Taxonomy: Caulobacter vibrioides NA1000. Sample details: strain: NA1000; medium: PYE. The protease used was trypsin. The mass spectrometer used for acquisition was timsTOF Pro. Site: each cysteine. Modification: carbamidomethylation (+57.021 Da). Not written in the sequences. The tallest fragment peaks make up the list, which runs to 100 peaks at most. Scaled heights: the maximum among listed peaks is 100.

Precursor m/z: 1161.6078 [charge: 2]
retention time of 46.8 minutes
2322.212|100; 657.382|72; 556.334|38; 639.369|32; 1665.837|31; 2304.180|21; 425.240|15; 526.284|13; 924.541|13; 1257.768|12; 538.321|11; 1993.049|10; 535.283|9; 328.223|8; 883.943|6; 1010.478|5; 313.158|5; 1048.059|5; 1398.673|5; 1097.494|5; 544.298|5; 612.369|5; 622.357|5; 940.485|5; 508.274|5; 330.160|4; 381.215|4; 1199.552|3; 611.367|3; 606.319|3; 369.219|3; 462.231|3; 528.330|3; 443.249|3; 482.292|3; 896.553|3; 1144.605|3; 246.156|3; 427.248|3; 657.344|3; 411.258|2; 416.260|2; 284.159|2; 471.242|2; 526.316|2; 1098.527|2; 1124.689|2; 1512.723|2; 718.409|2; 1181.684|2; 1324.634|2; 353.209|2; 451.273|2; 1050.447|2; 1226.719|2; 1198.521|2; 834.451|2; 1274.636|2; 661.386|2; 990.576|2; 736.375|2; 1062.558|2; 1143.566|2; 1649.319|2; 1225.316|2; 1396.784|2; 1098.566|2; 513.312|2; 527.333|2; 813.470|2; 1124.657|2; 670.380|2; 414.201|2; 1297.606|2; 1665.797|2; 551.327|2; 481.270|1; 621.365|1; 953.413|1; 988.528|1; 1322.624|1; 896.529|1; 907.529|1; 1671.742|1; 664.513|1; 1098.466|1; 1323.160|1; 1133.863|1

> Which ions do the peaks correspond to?
y2: 246.156
int LTI: 328.223
b4-H2O: 425.240
b4: 443.249
y5: 535.283
b5-H2O: 538.321
b5: 556.334
y6: 606.319
b6-H2O: 639.369
b6: 657.382
y18++: 883.943
b9: 924.541
y19++: 940.485
y10: 1010.478
y11: 1097.494
b11: 1124.657
y14: 1398.673
y17: 1665.837
y20: 1993.049
precursor: 2322.212

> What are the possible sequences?
DLTILTPGLTVTSTSSEASTTAR - high

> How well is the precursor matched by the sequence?
Taking 1161.6054 as the calculated m/z, the error equals +2.1 ppm.

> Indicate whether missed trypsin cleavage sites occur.
No site was missed.

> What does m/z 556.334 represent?
The signal at m/z 556.334 is annotated b5: the first 5 residues (DLTIL), charge 1+.

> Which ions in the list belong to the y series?
y2, y5, y6, y10, y11, y14, y17, y18, y19 and y20.